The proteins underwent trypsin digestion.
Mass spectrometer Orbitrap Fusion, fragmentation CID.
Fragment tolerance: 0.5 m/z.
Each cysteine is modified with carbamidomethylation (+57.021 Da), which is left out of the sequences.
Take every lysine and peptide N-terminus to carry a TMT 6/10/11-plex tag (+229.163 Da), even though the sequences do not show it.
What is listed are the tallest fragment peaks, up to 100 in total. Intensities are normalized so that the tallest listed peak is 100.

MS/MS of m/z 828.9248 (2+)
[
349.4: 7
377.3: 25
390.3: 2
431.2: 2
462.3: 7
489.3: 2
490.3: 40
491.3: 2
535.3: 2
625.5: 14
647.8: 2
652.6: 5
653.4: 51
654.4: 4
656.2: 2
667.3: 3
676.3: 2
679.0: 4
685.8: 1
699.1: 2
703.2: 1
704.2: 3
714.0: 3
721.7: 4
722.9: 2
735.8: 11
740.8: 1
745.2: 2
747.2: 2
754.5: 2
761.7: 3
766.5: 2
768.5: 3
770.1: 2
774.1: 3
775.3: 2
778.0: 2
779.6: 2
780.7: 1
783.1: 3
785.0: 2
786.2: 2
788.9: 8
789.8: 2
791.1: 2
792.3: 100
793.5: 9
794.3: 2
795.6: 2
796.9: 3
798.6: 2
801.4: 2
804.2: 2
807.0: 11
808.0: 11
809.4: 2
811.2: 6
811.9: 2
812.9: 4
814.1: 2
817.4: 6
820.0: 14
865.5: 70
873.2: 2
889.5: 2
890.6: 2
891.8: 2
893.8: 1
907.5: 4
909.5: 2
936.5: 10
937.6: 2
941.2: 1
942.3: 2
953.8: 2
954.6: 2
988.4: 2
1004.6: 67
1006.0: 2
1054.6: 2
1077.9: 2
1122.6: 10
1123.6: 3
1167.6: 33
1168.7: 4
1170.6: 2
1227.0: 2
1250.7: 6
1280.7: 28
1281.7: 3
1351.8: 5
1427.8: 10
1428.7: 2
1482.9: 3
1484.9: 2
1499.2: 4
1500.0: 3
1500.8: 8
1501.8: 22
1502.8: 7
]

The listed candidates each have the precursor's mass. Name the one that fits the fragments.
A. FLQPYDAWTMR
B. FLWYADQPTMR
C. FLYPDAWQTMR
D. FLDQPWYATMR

Choice C (FLYPDAWQTMR).

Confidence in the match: very high
Labelled peaks: 349.4 a1, 377.3 b1, 462.3 a2, 490.3 b2, 491.3 b2 iso1, 535.3 y4, 625.5 a3, 653.4 b3, 654.4 b3 iso1, 792.3 y6, 793.5 y6 iso1, 820.0 prec-H2O^2+, 865.5 b5, 907.5 y7, 936.5 b6, 937.6 b6 iso1, 1004.6 y8, 1122.6 b7, 1123.6 b7 iso1, 1167.6 y9, 1168.7 y9 iso1, 1250.7 b8, 1280.7 y10, 1281.7 y10 iso1, 1351.8 b9, 1482.9 b10